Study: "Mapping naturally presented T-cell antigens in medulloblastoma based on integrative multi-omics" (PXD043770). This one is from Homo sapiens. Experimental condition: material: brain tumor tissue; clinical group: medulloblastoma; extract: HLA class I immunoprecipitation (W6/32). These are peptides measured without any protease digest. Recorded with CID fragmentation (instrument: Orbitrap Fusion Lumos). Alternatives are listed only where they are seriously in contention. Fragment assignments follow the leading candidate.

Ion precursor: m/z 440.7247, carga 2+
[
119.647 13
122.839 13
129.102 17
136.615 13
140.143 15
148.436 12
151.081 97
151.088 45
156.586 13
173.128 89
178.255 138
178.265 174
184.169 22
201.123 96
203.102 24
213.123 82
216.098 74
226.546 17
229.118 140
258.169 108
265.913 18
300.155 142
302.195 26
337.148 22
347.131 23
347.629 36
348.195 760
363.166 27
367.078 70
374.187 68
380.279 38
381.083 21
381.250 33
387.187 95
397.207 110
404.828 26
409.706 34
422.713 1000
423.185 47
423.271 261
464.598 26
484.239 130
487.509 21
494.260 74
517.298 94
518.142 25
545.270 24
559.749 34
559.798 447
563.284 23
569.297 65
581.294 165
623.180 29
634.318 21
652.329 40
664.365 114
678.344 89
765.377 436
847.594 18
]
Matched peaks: {"765.377": "b8", "581.294": "y6", "300.155": "b3", "229.118": "b2", "484.239": "y5", "397.207": "b4", "201.123": "a2", "387.187": "y4", "678.344": "b7", "494.260": "b5", "652.329": "y7", "203.102": "y2", "563.284": "y6-18", "634.318": "y7-18"}
Suggested sequence: VEAPPPSSP
Confidence: 0.99
Formula: C39H61N9O14 | Theoretical neutral mass: 879.4338 Da | Share of listed intensity explained: 27% | Bond coverage: 6 of 8